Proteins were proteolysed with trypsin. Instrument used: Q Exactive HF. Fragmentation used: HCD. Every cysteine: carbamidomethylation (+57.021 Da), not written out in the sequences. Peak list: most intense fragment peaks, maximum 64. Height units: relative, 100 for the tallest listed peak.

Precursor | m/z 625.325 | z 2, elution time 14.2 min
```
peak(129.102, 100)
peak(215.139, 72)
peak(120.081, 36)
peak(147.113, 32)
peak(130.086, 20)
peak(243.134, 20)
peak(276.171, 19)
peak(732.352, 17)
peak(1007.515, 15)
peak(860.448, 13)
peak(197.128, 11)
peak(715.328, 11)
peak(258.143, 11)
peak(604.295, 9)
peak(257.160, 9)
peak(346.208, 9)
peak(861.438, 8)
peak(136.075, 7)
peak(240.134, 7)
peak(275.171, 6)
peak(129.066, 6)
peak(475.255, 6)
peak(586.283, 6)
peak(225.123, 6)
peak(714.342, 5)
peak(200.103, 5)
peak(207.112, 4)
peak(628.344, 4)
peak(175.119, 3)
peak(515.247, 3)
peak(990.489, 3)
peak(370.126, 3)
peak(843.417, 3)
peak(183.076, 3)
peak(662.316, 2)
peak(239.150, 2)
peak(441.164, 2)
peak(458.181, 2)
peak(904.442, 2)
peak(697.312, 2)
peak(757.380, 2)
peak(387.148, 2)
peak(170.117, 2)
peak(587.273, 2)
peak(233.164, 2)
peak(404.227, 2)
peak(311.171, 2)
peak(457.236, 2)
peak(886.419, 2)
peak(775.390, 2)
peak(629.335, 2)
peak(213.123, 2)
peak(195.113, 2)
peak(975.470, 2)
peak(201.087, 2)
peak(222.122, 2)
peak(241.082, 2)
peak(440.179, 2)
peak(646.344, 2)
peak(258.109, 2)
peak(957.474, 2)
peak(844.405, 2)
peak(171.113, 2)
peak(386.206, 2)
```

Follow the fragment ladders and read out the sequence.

For the precursor at m/z 625.325 in charge state 2+, the neutral mass is 1248.635 Da.

In the y series, reading runs from the C-terminus and begins at water plus a proton (19.018):
y1 147.113: +128.095 = K
y2 275.171: +128.058 = Q
y3 346.208: +71.037 = A
y4 475.255: +129.047 = E
y5 604.295: +129.040 = E
y6 732.352: +128.057 = Q
y7 860.448: +128.096 = K
y8 1007.515: +147.067 = F
What is left from the last y ion to MH+: 242.13 = possibly E + L/I, or K + N

b ladder, starting at 1.007 for a proton, read from the N-terminus:
b2 243.134: +242.127 = possibly E + L/I, or K + N
b ion 775.390: +532.256 = a gap, left open
b ion 904.442: +129.052 = E
b ion 975.470: +71.028 = A
Last b -> MH+ - H2O (whole peptide): 256.16 = possibly K + Q

Sequence with mass gaps: [242.127 Da]FKQEEAQK.

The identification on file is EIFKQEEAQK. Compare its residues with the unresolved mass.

EI accounts for the 242.127 gap (calc. 242.127).
Calculated mass 1248.635 Da; observed 1248.635 Da.

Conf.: 0.99
Ions assigned:
147.11 y1 +K
275.17 y2 +Q
346.21 y3 +A
475.26 y4 +E
604.30 y5 +E
732.35 y6 +Q
860.45 y7 +K
1007.52 y8 +F
243.13 b2 +EI
775.39 b6
904.44 b7 +E
975.47 b8 +A
129.10 y1-H2O
130.09 y1-NH3
257.16 y2-H2O
258.14 y2-NH3
457.24 y4-H2O
586.28 y5-H2O
587.27 y5-NH3
714.34 y6-H2O
715.33 y6-NH3
843.42 y7-NH3
990.49 y8-NH3
225.12 b2-H2O
628.34 b5-H2O
629.34 b5-NH3
757.38 b6-H2O
957.47 b8-H2O
215.14 a2
183.08 int(EA-H2O)
200.10 int(AQ)
201.09 int(EA)
258.11 int(QE)
276.17 int(FK)
386.21 int(KQE)
387.15 int(QEE)
404.23 int(FKQ)
515.25 int(KQEE)
120.08 imm. F